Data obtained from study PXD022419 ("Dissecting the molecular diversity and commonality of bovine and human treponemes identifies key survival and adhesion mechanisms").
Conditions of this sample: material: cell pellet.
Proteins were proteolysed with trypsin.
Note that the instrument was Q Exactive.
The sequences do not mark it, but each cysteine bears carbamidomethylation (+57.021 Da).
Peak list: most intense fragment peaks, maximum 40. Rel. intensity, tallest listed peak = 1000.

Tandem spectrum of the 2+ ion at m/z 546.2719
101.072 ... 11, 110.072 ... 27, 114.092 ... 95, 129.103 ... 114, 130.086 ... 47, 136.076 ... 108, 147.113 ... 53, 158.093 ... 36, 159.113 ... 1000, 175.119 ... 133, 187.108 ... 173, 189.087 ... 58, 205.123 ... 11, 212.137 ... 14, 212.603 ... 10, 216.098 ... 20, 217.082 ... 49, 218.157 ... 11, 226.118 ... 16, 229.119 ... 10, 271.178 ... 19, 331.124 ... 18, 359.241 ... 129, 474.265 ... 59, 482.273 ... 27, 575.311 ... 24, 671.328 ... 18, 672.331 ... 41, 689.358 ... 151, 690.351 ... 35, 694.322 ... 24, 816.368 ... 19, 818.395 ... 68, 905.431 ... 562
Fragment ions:
| m/z | ion |
|---|---|
| 175.119 | y1 +R |
| 359.241 | y3 +AL |
| 474.265 | y4 +D |
| 575.311 | y5 +T |
| 689.358 | y6 +N |
| 818.395 | y7 +E |
| 905.431 | y8 +S |
| 187.108 | b2 +SV |
| 158.093 | y1-NH3 |
| 271.178 | y2-NH3 |
| 672.331 | y6-NH3 |
| 159.113 | a2 |
| 189.087 | internal SE-CO |
| 216.098 | internal NT |
| 217.082 | internal SE |
| 331.124 | internal SEN |
Proposed peptide: SVSENTDALR (very strong)
PTMs: none
Mass error: +3.5 ppm
Intensity explained: 80%
Bond coverage: 7 of 9
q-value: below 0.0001